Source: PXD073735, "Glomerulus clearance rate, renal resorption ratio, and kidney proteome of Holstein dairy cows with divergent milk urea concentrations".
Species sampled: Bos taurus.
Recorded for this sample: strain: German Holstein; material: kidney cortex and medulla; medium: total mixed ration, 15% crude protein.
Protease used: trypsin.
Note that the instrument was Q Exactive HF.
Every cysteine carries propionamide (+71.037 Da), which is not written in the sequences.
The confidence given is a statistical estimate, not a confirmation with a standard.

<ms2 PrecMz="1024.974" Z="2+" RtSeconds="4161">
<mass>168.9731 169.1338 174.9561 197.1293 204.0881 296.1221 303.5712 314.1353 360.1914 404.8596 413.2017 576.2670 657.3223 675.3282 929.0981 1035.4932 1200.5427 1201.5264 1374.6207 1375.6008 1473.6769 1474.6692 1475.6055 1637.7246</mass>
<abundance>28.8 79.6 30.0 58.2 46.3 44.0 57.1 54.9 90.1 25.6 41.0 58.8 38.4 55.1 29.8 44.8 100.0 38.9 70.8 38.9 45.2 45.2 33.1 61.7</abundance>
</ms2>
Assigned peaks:
1200.54 y(10)
1374.62 y(12)
1473.68 y(13)
314.14 b(3)
413.20 b(4)
576.27 b(5)
296.12 b(3)-18
657.32 b(6)-18
169.13 internal-PV-28
197.13 internal-PV
360.19 internal-PVY
1474.67 y(13) isotope
Interpretation: DTPVYVSSPTWENHNGVF
Conf.: highly likely
PTMs: none | Share of listed intensity explained: 60% | Backbone bonds with an ion: 5 of 17 | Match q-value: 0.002 | Protein: Aspartate aminotransferase, cytoplasmic (GOT1, P33097) | Location: 131-148 | Taxon: Bos taurus | Neutral mass: 2047.933 Da